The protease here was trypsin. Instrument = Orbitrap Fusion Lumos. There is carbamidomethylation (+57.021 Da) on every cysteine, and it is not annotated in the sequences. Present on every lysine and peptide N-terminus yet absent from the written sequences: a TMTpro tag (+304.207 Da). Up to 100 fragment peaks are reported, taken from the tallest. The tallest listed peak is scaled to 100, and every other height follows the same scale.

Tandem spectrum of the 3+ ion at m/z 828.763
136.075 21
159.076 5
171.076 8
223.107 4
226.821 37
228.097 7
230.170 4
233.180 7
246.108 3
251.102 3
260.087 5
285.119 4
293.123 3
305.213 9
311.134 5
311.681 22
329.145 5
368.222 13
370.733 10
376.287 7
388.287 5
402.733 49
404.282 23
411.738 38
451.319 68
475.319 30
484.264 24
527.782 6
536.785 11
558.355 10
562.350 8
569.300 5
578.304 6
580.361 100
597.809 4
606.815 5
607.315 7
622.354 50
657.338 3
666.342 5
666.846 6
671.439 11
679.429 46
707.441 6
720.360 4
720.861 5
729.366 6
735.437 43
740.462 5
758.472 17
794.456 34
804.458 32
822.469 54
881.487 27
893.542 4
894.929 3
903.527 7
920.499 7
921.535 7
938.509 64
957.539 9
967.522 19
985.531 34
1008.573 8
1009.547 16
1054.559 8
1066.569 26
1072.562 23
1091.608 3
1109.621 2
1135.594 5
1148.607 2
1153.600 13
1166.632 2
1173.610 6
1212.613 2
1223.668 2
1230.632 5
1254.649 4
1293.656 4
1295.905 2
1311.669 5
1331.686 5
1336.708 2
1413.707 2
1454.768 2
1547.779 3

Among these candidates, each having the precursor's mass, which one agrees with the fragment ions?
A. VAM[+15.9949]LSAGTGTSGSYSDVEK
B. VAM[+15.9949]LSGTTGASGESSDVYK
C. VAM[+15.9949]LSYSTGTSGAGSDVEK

Candidate C: VAM[+15.9949]LSYSTGTSGAGSDVEK. b and y ions matched: 10 for A, 6 for B and 21 for C.

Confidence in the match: high
Annotation:
136.075	imm. Y
159.076	int TG
223.107	int SY-28
228.097	int STG-18
246.108	int STG
251.102	int SY
260.087	int GSD
305.213	intact tag
376.287	a(1)
404.282	b(1)
451.319	y(1)
475.319	b(2)
558.355	b(3)-64
562.350	y(2)-18
580.361	y(2)
622.354	b(3)
671.439	b(4)-64
679.429	y(3)
707.441	a(4)
735.437	b(4)
758.472	b(5)-64
794.456	y(4)
804.458	b(5)-18
822.469	b(5)
881.487	y(5)
920.499	y(6)-18
921.535	b(6)-64
938.509	y(6)
957.539	a(6)
967.522	b(6)-18
985.531	b(6)
1008.573	b(7)-64
1009.547	y(7)
1054.559	b(7)-18
1066.569	y(8)
1072.562	b(7)
1109.621	b(8)-64
1135.594	y(9)-18
1153.600	y(9)
1166.632	b(9)-64
1173.610	b(8)
1212.613	b(9)-18
1230.632	b(9)
1254.649	y(10)
1293.656	y(11)-18
1311.669	y(11)
1331.686	b(10)